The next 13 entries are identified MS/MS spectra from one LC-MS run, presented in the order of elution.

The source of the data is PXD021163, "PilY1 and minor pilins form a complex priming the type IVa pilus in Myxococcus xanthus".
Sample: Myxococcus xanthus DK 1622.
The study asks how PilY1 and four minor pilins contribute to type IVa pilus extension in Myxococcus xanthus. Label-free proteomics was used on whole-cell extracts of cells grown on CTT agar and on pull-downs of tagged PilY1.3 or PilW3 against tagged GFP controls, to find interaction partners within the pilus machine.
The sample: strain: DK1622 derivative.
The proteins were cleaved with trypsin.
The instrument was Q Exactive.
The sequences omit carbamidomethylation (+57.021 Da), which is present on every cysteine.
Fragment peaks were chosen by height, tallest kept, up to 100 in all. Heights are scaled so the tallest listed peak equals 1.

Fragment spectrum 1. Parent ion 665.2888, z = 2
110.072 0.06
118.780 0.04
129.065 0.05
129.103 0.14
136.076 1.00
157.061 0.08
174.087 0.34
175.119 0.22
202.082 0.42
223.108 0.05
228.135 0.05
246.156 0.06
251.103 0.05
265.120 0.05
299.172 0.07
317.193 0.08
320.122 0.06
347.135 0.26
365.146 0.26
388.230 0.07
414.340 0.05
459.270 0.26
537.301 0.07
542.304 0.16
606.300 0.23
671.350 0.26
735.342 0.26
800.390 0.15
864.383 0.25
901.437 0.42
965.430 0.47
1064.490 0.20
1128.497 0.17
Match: NSYTEEM[Oxidation]AAAAR, confident, 99%
Mods: oxidation on M7
Error: -2.7 ppm
Source protein: 2-oxoisovalerate dehydrogenase subunit alpha (MXAN_4564, Q1D3P1)
Position in protein: 303-314
Organism: Myxococcus xanthus
Fragment ions:
imm. Y: 136.076
a2: 174.087
y1: 175.119
b2: 202.082
internal SY-CO: 223.108
y2: 246.156
internal SY: 251.103
internal YT: 265.120
y3: 317.193
b3-H2O: 347.135
b3: 365.146
y4: 388.230
y5: 459.270
y6-CH4SO: 542.304
y6: 606.300
y7-CH4SO: 671.350
y7: 735.342
y8-CH4SO: 800.390
y8: 864.383
y9-CH4SO: 901.437
y9: 965.430
y10: 1128.497

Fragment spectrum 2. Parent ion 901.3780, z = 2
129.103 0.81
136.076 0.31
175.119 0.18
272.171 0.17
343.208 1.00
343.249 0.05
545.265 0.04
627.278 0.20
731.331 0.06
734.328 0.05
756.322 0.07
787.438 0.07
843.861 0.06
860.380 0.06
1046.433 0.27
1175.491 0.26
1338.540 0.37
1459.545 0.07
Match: DGYKYEGEEGESDPAR, confident, 99%
Mods: none
Error: -1.3 ppm
Source protein: 1,4-dihydroxy-2-naphthoyl-CoA synthase (menB, Q1D7L6)
Position in protein: 98-113
Organism: Myxococcus xanthus
Fragment ions:
imm. Y: 136.076
y1: 175.119
y3: 343.208
y5: 545.265
b5: 627.278
y7: 731.331
b6: 756.322
y15^2: 843.861
y8: 860.380
y10: 1046.433
y11: 1175.491
y12: 1338.540
b13: 1459.545

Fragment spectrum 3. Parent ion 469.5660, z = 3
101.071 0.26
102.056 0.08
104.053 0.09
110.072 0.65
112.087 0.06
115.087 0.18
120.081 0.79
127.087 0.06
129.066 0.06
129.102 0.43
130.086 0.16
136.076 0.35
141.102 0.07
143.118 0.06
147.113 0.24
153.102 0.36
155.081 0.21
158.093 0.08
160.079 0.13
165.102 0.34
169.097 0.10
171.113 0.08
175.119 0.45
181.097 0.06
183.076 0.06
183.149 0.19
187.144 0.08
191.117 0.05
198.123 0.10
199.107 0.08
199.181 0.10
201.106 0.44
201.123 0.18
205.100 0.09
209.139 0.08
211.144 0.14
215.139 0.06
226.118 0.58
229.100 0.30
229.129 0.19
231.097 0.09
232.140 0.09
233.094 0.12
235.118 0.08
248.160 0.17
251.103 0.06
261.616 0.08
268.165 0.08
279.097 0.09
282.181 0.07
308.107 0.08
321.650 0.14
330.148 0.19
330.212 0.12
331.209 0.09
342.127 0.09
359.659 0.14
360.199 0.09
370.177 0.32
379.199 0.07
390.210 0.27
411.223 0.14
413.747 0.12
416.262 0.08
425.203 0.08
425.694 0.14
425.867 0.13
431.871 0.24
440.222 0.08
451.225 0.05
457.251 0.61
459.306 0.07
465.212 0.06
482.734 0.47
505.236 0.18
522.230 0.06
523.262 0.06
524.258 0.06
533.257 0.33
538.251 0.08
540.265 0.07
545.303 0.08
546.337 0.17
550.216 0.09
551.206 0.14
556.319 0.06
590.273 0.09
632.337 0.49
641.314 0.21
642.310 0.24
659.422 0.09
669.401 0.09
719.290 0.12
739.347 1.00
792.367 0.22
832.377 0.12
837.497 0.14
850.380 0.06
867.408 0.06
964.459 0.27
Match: LPMTPQPHDGGTR, confident, 99%
Mods: none
Error: -0.8 ppm
Source protein: Aconitate hydratase A (MXAN_1282, Q1DCT4)
Position in protein: 464-476
Organism: Myxococcus xanthus
Fragment ions:
imm. Q: 101.071
imm. M: 104.053
imm. H: 110.072
imm. R-NH3: 112.087
y1-NH3: 158.093
y1: 175.119
a2: 183.149
b2: 211.144
y6^2: 321.650
internal PMT: 330.148
y7^2: 370.177
y4: 390.210
y8-H2O^2: 425.203
y8-NH3^2: 425.694
y12^3: 431.871
y9^2: 482.734
y5: 505.236
y10^2: 533.257
y7: 739.347
y8-NH3: 850.380
y8: 867.408
y9: 964.459
Likely interfering peptide: QAACHPALVPGQR, charge 3, m/z 468.91; its peaks: y3 360.199, y4 457.251, y5 556.319, y6 669.401, y8 837.497

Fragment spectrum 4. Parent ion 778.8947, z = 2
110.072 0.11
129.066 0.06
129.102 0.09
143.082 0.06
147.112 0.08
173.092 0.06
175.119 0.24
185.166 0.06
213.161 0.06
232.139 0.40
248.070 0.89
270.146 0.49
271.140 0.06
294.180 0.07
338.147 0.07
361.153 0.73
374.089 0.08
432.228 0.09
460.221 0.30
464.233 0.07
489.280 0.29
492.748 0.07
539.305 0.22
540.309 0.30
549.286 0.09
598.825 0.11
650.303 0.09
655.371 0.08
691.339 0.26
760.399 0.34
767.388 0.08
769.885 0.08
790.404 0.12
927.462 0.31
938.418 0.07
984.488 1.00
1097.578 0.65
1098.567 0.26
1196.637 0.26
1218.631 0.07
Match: SCIVLGHVSDKEGR, confident, 99%
Mods: only the fixed ones
Error: -1.8 ppm
Source protein: Isoleucine--tRNA ligase (ileS, Q1CZ22)
Position in protein: 647-660
Organism: Myxococcus xanthus
Fragment ions:
imm. H: 110.072
y1: 175.119
internal IV-CO: 185.166
internal IV: 213.161
y2: 232.139
b2: 248.070
b3: 361.153
a4: 432.228
b4: 460.221
y8^2: 464.233
y4: 489.280
y9^2: 492.748
y10^2: 549.286
y11^2: 598.825
y12^2: 655.371
y6: 691.339
b7: 767.388
p-H2O^2: 769.885
y7: 790.404
y8: 927.462
y9: 984.488
y10: 1097.578
y11: 1196.637

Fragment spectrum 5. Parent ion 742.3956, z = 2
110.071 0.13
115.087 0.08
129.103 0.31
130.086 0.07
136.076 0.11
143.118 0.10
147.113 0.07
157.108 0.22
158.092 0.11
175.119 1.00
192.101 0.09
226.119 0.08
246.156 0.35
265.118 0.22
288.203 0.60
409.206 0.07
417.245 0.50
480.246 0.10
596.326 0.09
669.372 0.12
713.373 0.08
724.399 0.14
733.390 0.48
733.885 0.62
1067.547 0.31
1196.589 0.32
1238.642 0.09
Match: RPSQSLPVSDELR, fairly confident, 90%
Mods: none
Error: -1.6 ppm
Source protein: histidine kinase (MXAN_3343, Q1D732)
Position in protein: 713-725
Organism: Myxococcus xanthus
Fragment ions:
y1-H2O: 157.108
y1-NH3: 158.092
y1: 175.119
y2: 288.203
y3: 417.245
b6: 669.372
p-H2O^2: 733.390
p-NH3^2: 733.885
b10: 1067.547
b11: 1196.589

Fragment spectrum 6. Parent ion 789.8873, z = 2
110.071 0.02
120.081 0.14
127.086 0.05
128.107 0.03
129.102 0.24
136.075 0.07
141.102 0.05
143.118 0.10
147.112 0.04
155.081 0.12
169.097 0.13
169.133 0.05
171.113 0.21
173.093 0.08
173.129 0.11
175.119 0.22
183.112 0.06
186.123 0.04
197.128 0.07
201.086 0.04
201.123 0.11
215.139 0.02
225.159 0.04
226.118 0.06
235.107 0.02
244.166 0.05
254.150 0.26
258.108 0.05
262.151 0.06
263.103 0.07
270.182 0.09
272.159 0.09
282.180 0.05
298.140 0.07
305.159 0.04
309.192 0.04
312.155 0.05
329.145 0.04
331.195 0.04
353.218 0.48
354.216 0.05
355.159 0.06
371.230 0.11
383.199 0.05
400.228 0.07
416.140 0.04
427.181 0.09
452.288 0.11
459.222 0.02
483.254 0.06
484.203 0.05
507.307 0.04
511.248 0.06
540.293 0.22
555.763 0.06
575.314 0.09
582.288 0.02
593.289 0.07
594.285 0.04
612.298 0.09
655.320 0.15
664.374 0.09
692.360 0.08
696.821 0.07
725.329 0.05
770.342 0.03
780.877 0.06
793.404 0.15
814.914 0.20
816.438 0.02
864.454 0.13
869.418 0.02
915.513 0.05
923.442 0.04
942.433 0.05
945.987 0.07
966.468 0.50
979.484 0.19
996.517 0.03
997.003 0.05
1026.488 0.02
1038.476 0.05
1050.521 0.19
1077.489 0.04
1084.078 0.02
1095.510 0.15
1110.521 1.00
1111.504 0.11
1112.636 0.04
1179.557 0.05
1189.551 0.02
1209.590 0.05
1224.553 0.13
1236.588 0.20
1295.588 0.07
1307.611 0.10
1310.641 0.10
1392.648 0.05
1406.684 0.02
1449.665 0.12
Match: ATVAGEAWTVTTESR, fairly confident, 90%
Mods: none
Error: -5.4 ppm
Source protein: Lipoprotein (MXAN_1965, Q1DAX3)
Position in protein: 278-292
Organism: Myxococcus xanthus
Fragment ions:
b2-H2O: 155.081
b2: 173.093
y1: 175.119
a3: 244.166
b3-H2O: 254.150
internal AGE: 258.108
y2: 262.151
b3: 272.159
internal AGEA: 329.145
b6-H2O: 511.248
b7-H2O: 582.288
y5: 593.289
y6: 692.360
p-H2O^2: 780.877
y7: 793.404
b9-H2O: 869.418
y8: 979.484
y9: 1050.521
y10: 1179.557
y11: 1236.588
y12: 1307.611
y13: 1406.684
Likely interfering peptide: KGPAEEPVDDAFFR, charge 2, m/z 789.38; its peaks: b2 186.123, b4 354.216, b5 483.254, y4 540.293, b6 612.298, y5 655.320, y6 770.342, b9 923.442, y8 966.468, b10 1038.476, y9 1095.510, y10 1224.553, y11 1295.588, y12 1392.648, y13 1449.665

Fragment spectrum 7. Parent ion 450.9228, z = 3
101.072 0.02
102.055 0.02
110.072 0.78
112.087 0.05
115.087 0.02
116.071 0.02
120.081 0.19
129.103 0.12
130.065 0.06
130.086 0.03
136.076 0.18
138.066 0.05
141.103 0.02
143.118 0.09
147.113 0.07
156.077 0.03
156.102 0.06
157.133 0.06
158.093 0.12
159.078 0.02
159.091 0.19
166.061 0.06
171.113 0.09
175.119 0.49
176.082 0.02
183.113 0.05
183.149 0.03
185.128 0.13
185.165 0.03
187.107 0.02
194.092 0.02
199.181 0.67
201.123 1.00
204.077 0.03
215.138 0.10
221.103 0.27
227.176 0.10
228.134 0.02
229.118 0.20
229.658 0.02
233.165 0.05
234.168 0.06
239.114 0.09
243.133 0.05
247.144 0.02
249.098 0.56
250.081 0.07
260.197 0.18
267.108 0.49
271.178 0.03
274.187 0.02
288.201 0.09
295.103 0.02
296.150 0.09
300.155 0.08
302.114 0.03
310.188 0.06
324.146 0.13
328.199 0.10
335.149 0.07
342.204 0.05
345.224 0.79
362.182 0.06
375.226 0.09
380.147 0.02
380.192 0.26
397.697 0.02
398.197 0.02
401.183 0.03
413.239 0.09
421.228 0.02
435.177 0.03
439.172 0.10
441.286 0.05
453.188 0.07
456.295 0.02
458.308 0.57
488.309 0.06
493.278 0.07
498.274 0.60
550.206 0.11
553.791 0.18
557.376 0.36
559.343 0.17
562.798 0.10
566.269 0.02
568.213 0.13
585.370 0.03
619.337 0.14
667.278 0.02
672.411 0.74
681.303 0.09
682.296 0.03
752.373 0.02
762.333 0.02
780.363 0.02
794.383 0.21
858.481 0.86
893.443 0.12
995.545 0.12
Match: IIEHWDVLGLR, confident, 99%
Mods: none
Error: +0.7 ppm
Source protein: Hydroxylase (MXAN_0950, Q1DDR2)
Position in protein: 184-194
Organism: Myxococcus xanthus
Fragment ions:
imm. E: 102.055
imm. H: 110.072
imm. R-NH3: 112.087
internal LG-CO: 143.118
y1-NH3: 158.093
imm. W: 159.091
internal LG: 171.113
y1: 175.119
a2: 199.181
internal IE-CO: 215.138
b2: 227.176
y4^2: 229.658
internal EH-CO: 239.114
internal IE: 243.133
b4^2: 247.144
internal EH-H2O: 249.098
internal EH: 267.108
y2-NH3: 271.178
y2: 288.201
internal HW-CO: 296.150
internal WD: 302.114
internal HW: 324.146
y3-NH3: 328.199
y3: 345.224
internal IEH-H2O: 362.182
internal IEH: 380.192
b6^2: 397.697
internal WDV: 401.183
y7-NH3^2: 421.228
internal EHW-H2O: 435.177
internal HWD: 439.172
y4-NH3: 441.286
internal EHW: 453.188
y4: 458.308
b4: 493.278
y8^2: 498.274
y9-H2O^2: 553.791
y5: 557.376
y9^2: 562.798
internal IEHW: 566.269
internal EHWD: 568.213
y10^2: 619.337
y6: 672.411
b6: 794.383
y7: 858.481
b7: 893.443
y8: 995.545
Likely interfering peptide: DILALDLK, charge 2, m/z 450.77; its peaks: y1 147.113, b2 229.118, y2 260.197, b3 342.204, y3 375.226, b4 413.239, y4 488.309, y5 559.343

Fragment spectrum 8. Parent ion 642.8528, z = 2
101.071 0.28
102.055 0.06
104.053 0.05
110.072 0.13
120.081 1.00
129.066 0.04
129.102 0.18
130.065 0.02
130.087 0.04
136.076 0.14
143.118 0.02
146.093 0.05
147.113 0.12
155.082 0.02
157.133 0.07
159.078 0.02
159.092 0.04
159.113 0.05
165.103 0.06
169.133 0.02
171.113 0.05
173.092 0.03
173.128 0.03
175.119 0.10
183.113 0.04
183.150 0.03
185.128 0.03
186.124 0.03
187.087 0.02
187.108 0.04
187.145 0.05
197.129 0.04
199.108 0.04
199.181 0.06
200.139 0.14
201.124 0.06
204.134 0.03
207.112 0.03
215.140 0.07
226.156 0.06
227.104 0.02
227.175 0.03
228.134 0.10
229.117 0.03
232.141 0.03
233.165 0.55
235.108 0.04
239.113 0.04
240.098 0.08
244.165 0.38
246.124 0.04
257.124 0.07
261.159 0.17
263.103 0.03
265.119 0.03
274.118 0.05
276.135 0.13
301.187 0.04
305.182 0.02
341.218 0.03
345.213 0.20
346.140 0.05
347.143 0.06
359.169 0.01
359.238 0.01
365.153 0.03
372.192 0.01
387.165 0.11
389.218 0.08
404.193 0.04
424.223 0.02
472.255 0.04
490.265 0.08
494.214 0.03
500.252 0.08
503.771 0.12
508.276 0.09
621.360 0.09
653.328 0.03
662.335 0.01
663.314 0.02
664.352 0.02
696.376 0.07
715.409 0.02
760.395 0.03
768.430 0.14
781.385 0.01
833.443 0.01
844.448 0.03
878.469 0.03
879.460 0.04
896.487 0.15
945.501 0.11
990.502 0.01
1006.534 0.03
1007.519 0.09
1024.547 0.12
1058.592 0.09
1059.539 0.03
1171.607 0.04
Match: LFQQFLYTPK, confident, 99%
Mods: none
Error: -0.3 ppm
Source protein: DUF2490 domain-containing protein (MXAN_0860, Q1DE02)
Position in protein: 104-113
Organism: Myxococcus xanthus
Fragment ions:
imm. Q: 101.071
imm. F: 120.081
y1-H2O: 129.102
y1-NH3: 130.087
imm. Y: 136.076
y1: 147.113
internal TP-CO: 171.113
internal TP: 199.108
y2-H2O: 226.156
a2: 233.165
y2: 244.165
internal QQ: 257.124
b2: 261.159
internal YT: 265.119
internal FQ: 276.135
y3: 345.213
b3-NH3: 372.192
b3: 389.218
internal FQQ: 404.193
internal FLY: 424.223
y4-H2O: 490.265
b4-NH3: 500.252
y8-H2O^2: 503.771
y4: 508.276
y5: 621.360
b6-NH3: 760.395
y6: 768.430
y7-H2O: 878.469
y7-NH3: 879.460
y7: 896.487
y8-H2O: 1006.534
y8-NH3: 1007.519
y8: 1024.547
y9: 1171.607

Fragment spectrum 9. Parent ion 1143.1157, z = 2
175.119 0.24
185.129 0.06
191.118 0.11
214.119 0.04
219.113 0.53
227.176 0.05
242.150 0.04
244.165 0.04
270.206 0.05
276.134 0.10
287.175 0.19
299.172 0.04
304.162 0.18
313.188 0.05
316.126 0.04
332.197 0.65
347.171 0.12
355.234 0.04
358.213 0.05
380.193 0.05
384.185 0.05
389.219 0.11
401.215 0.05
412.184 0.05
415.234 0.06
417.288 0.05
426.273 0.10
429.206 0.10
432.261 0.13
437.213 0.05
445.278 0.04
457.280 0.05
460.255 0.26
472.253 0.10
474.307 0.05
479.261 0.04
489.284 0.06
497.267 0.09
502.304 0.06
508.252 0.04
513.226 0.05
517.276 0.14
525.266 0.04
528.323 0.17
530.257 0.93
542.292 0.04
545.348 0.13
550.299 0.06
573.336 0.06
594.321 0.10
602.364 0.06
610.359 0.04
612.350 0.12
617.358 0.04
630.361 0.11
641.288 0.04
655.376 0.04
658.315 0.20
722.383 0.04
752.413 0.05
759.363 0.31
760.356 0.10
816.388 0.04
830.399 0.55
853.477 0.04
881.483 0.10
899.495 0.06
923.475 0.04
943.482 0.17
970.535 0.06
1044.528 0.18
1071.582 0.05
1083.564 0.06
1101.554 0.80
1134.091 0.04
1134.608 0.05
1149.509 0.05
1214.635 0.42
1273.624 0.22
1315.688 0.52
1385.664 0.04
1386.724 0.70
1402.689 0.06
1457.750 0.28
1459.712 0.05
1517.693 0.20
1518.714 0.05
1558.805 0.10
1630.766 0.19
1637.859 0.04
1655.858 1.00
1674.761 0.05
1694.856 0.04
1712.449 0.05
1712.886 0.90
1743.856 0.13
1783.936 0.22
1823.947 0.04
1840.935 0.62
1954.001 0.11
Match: FALLGAGPTAATLGTLATQPEER, confident, 99%
Mods: none
Error: +4.6 ppm
Source protein: Lipoprotein (MXAN_5700, Q1D0I5)
Position in protein: 186-208
Organism: Myxococcus xanthus
Fragment ions:
y1: 175.119
internal AL: 185.129
a2: 191.118
b2: 219.113
internal LL: 227.176
internal LGA: 242.150
internal LGAG: 299.172
y2: 304.162
b3: 332.197
internal ALLG: 355.234
a4: 417.288
b4: 445.278
a5: 474.307
b5: 502.304
y4-NH3: 513.226
y4: 530.257
a6: 545.348
b6: 573.336
a7: 602.364
b7-H2O: 612.350
b7: 630.361
y5-NH3: 641.288
y5: 658.315
y6: 759.363
y7: 830.399
b10-H2O: 881.483
b10: 899.495
y8: 943.482
b11: 970.535
y9: 1044.528
b12: 1071.582
y10: 1101.554
p-NH3^2: 1134.608
y11: 1214.635
y12: 1315.688
y13: 1386.724
y14: 1457.750
y15: 1558.805
y16-H2O: 1637.859
y16: 1655.858
y17-H2O: 1694.856
y17: 1712.886
y19: 1840.935

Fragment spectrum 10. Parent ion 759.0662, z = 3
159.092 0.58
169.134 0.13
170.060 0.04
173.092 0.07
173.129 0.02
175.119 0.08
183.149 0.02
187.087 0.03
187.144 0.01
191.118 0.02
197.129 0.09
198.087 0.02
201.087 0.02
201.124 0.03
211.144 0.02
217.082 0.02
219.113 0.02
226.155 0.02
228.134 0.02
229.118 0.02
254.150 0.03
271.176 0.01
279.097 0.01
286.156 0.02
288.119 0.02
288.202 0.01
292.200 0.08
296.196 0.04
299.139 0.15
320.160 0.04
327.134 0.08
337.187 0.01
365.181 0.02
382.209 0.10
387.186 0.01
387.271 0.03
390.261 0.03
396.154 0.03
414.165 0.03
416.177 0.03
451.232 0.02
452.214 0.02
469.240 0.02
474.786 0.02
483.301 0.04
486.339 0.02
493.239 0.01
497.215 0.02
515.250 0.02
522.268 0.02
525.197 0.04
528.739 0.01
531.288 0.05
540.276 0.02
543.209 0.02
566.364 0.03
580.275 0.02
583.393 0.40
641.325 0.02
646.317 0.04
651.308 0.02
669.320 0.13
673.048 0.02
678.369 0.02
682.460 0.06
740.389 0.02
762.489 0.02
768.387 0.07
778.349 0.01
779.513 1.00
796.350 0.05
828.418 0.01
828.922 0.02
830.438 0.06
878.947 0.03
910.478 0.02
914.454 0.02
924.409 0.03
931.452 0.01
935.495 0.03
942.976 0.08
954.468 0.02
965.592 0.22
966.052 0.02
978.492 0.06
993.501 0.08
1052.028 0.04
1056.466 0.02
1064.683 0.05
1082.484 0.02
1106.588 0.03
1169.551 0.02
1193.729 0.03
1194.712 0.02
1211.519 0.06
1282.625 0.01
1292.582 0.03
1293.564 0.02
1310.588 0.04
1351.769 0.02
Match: YYSEPGVQSAEVWPVPVVLR, confident, 99%
Mods: none
Error: +3.6 ppm
Source protein: Aminopeptidase (MXAN_6822, Q1CXD4)
Position in protein: 466-485
Organism: Myxococcus xanthus
Fragment ions:
imm. W: 159.092
internal PV-CO: 169.134
internal AE-CO: 173.092
y1: 175.119
internal PV: 197.129
internal AE: 201.087
internal EV-CO: 201.124
internal SE: 217.082
internal VQ: 228.134
internal EV: 229.118
internal PGV: 254.150
y2-NH3: 271.176
internal VW: 286.156
internal SAE: 288.119
y2: 288.202
y5^2: 292.200
internal VPV: 296.196
a2: 299.139
b2: 327.134
internal PGVQ: 382.209
internal SAEV: 387.186
y3: 387.271
y7^2: 390.261
b3-H2O: 396.154
b3: 414.165
internal QSAE: 416.177
internal PGVQS: 469.240
y8-NH3^2: 474.786
y8^2: 483.301
y4: 486.339
b4-H2O: 525.197
internal PGVQSA: 540.276
b4: 543.209
y5-NH3: 566.364
y5: 583.393
y6: 682.460
y7-NH3: 762.489
y7: 779.513
b7: 796.350
b8: 924.409
y8: 965.592
b10: 1082.484
b11: 1211.519
b12-H2O: 1292.582
b12-NH3: 1293.564
b12: 1310.588
y12: 1351.769

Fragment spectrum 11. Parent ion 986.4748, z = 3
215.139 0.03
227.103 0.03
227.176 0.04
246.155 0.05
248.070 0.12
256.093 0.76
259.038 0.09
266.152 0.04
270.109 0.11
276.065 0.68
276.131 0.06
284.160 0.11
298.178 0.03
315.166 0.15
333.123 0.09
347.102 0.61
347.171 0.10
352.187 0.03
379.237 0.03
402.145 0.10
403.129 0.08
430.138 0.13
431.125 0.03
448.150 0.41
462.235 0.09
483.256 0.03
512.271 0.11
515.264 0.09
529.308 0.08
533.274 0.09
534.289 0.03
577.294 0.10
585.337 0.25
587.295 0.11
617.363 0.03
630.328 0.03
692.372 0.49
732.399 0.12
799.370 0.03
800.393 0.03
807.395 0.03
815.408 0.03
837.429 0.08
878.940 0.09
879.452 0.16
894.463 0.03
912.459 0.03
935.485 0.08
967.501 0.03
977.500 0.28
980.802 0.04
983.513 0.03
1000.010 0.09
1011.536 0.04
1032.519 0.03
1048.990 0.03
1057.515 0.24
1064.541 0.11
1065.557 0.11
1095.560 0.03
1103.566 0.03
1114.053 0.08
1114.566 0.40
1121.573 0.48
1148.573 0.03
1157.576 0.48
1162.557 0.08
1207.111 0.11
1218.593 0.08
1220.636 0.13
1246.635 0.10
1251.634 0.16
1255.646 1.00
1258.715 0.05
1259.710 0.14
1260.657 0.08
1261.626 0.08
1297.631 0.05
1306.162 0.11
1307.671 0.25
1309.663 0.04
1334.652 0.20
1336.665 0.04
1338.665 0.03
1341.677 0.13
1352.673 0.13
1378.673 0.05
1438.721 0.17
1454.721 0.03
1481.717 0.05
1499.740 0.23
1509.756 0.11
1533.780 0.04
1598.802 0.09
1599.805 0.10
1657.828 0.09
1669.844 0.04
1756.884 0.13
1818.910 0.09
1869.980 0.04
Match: DCATPVSIDELSAVFTHHGLDYGPSLR, confident, 99%
Mods: only the fixed ones
Error: +0.0 ppm
Source protein: Polyketide synthase type I (MXAN_4298, Q1D4F0)
Position in protein: 1071-1097
Organism: Myxococcus xanthus
Fragment ions:
a2: 248.070
internal PVS-H2O: 266.152
b2: 276.065
internal PVS: 284.160
internal TPV: 298.178
internal CAT: 333.123
b3: 347.102
b4-H2O: 430.138
b4: 448.150
internal PVSID: 512.271
y5: 529.308
y6: 692.372
y7: 807.395
y16^2: 878.940
y17^2: 935.485
y9: 977.500
p-NH3^3: 980.802
y18^2: 1000.010
y19^2: 1057.515
y20^2: 1114.053
y10: 1114.566
y21-H2O^2: 1148.573
y21^2: 1157.576
y22^2: 1207.111
y23-H2O^2: 1246.635
y11: 1251.634
y23^2: 1255.646
y24-NH3^2: 1297.631
y24^2: 1306.162
y12-H2O: 1334.652
y25^2: 1341.677
y12: 1352.673
y13-H2O: 1481.717
y13: 1499.740
y14: 1598.802
y14 iso1: 1599.805
y15: 1669.844
y16: 1756.884
y17: 1869.980
Likely interfering peptide: SVQFAMSVGGQFFPEIAR, charge 2, m/z 985.99; its peaks: y2 246.155, b3 315.166, b4 462.235, b5 533.274, y5 585.337, y6 732.399, y10 1121.573, y11 1220.636, y12 1307.671, y13 1438.721, y14 1509.756

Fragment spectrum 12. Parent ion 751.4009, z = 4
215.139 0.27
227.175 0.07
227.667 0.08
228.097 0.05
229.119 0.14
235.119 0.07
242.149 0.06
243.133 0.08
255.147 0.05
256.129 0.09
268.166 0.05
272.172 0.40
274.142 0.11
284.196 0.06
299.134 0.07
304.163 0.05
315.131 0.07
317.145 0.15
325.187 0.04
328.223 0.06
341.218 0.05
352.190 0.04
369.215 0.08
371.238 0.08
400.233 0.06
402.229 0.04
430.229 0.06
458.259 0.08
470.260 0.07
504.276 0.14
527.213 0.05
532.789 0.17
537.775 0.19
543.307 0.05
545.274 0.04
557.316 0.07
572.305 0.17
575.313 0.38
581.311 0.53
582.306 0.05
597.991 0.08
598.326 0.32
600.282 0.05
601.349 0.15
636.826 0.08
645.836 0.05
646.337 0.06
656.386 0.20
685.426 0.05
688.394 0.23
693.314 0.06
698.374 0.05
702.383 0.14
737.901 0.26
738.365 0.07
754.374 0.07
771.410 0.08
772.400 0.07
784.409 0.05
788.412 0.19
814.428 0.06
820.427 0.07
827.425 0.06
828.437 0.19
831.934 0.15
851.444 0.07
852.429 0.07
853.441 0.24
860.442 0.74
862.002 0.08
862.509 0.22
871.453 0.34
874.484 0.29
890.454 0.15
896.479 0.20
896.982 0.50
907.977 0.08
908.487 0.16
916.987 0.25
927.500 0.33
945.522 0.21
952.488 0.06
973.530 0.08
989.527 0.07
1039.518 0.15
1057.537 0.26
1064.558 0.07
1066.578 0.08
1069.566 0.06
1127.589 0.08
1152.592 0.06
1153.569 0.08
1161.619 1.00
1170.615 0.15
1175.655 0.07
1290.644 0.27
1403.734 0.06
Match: TATLAGQEVWLLGSTAIEPHGVDVWVPR, confident, 99%
Mods: none
Error: +2.8 ppm
Source protein: Glycine cleavage system protein T (BHS09_31870, A0AAE6G5Z7)
Position in protein: 172-199
Organism: Myxococcus xanthus
Fragment ions:
internal TL: 215.139
internal LL: 227.175
internal EV: 229.119
internal PH: 235.119
internal LAG: 242.149
internal IE: 243.133
y2-NH3: 255.147
b3-H2O: 256.129
y2: 272.172
b3: 274.142
internal LLG: 284.196
internal GQE: 315.131
internal GSTA: 317.145
b4-H2O: 369.215
y3: 371.238
b5: 458.259
y9^2: 532.789
y4: 557.316
y10-H2O^2: 572.305
y10^2: 581.311
y11-H2O^2: 636.826
y11^2: 645.836
y11^2 iso1: 646.337
y5: 656.386
y12^2: 702.383
y13^2: 737.901
b8-H2O: 754.374
y6: 771.410
y14^2: 788.412
y15^2: 831.934
y16-H2O^2: 851.444
b9-H2O: 853.441
y16^2: 860.442
b9: 871.453
y17-H2O^2: 907.977
y17-NH3^2: 908.487
y17^2: 916.987
y8: 927.500
y18^2: 973.530
b10-H2O: 1039.518
b10: 1057.537
y9: 1064.558
y19^2: 1066.578
b11-H2O: 1152.592
b11-NH3: 1153.569
y10: 1161.619
b11: 1170.615
y11: 1290.644
y12: 1403.734

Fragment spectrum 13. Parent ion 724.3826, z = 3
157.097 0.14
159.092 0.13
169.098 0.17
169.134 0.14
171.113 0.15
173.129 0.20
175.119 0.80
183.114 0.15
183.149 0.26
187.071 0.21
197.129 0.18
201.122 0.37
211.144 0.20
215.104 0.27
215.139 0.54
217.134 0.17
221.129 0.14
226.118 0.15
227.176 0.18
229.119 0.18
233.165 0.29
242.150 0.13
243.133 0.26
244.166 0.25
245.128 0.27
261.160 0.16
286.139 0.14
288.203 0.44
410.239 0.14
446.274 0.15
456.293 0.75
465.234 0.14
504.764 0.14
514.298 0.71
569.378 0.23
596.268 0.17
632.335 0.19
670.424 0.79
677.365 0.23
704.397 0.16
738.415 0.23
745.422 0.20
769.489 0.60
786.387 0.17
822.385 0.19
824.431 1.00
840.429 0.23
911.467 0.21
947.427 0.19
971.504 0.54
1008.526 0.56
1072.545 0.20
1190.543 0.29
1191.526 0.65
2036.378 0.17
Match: LPGAFHYLVTTFFYPELR, confident, 99%
Mods: none
Error: +0.4 ppm
Source protein: Teichoic acid biosynthesis protein (MXAN_1404, Q1DCG2)
Position in protein: 157-174
Organism: Myxococcus xanthus
Fragment ions:
y1: 175.119
a2: 183.149
b2: 211.144
internal PGA: 226.118
y2: 288.203
y4: 514.298
y5: 677.365
b7: 786.387
y6: 824.431
y7: 971.504
y8: 1072.545